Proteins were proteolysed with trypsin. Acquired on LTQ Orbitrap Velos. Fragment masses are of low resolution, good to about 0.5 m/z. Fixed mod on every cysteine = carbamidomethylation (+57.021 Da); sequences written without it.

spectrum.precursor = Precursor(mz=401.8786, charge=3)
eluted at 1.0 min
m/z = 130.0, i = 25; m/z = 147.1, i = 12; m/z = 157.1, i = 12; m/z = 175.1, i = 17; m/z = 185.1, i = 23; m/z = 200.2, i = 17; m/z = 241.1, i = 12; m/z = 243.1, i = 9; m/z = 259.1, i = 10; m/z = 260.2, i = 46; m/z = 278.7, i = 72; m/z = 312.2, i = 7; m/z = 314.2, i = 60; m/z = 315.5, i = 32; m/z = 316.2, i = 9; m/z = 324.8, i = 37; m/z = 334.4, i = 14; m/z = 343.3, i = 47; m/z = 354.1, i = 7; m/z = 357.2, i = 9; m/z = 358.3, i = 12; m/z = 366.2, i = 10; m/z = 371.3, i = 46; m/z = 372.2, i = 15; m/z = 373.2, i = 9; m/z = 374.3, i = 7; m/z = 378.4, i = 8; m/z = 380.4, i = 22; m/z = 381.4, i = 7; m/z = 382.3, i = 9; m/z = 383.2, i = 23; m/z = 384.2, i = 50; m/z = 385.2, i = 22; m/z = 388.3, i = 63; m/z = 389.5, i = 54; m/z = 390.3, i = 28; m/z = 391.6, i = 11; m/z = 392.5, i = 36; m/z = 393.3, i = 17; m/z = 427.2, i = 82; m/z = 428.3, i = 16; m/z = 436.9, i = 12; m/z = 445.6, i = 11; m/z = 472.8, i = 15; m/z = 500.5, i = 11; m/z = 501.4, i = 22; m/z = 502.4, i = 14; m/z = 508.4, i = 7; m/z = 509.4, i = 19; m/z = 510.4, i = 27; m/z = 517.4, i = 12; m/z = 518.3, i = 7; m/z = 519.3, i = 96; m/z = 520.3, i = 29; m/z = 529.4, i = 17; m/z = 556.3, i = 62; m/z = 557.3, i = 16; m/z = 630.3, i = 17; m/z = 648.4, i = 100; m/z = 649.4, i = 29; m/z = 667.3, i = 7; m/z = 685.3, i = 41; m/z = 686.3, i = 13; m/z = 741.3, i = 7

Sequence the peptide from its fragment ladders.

The precursor appears at m/z 401.8786 with charge 3+; its neutral mass is 1202.614 Da.

y ladder, read from the C-terminal end, beginning with water plus a proton (19.018):
y1 147.1: +128.1 = K/Q
y2 260.2: +113.1 = L/I
y3 388.3: +128.1 = K/Q
y4 519.3: +131.0 = M
y5 648.4: +129.1 = E
Remainder from the last y ion to MH+: 555.2 = a gap that this step does not resolve

b ions read from the N-terminal end; the starting point is a proton (1.007):
b2 185.1: +184.1 = maybe A + L/I, or P + S; order not shown
b3 314.2: +129.1 = E
b4 427.2: +113.0 = L/I
b5 556.3: +129.1 = E
b6 685.3: +129.0 = E

Partial sequence: [184.1 Da]ELEEM(K/Q)L(K/Q). Read L as L or I.

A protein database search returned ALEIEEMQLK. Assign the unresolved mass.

Gap 184.1 -> AL (184.121)
Its calculated mass is 1202.622 Da, and the precursor gives 1202.614.

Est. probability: 0.99
Interpreted peaks:
147.1  y1
185.1  b2
243.1  y2-NH3
260.2  y2
278.7  b5^2
314.2  b3
324.8  y5^2
334.4  b6-H2O^2
343.3  b6^2
388.3  y3
427.2  b4
428.3  b4 13C
472.8  b8^2
501.4  y8-H2O^2 or y4-H2O
510.4  y8^2
519.3  y4
520.3  y4 13C
529.4  b9^2
556.3  b5
557.3  b5 13C
648.4  y5
649.4  y5 13C
667.3  b6-H2O
685.3  b6
686.3  b6 13C